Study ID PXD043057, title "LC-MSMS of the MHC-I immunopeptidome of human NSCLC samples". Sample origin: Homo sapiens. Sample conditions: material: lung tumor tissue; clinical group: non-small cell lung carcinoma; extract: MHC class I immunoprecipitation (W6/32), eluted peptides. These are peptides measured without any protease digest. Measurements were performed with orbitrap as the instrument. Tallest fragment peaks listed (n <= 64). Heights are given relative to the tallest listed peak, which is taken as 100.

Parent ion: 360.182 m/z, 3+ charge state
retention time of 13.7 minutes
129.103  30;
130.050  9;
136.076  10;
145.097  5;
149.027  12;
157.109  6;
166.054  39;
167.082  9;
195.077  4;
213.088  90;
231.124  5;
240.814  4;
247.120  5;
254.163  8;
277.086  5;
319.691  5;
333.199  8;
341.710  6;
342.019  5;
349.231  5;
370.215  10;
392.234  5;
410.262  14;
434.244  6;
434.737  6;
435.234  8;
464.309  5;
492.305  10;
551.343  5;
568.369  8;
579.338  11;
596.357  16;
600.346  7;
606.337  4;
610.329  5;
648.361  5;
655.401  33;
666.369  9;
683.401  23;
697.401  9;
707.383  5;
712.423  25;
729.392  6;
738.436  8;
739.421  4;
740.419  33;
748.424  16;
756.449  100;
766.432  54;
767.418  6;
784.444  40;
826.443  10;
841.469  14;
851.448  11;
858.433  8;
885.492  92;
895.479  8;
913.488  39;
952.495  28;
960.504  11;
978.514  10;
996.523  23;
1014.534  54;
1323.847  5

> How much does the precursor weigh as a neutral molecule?
1077.524 Da; that is (m/z − 1.00728) times 3.

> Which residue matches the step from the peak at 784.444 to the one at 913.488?
Peak-to-peak difference 129.044; matches glutamate (E), residue mass 129.043.

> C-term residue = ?
Methionine [M].

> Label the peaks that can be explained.
166.054,y1 +M[Oxidation]
254.163,b2 +RP
410.262,b3 +R
596.357,b5 +VS
683.401,b6 +S
784.444,b7 +T
913.488,b8 +E
277.086,y2-H2O
858.433,y8-CH4SO
492.305,b4-NH3
579.338,b5-NH3
666.369,b6-NH3
333.199,b6-H2O^2
766.432,b7-H2O
767.418,b7-NH3
895.479,b8-H2O
568.369,a5
655.401,a6
756.449,a7
885.492,a8

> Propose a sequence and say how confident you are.
RPRVSSTEM[Oxidation], firm, 99%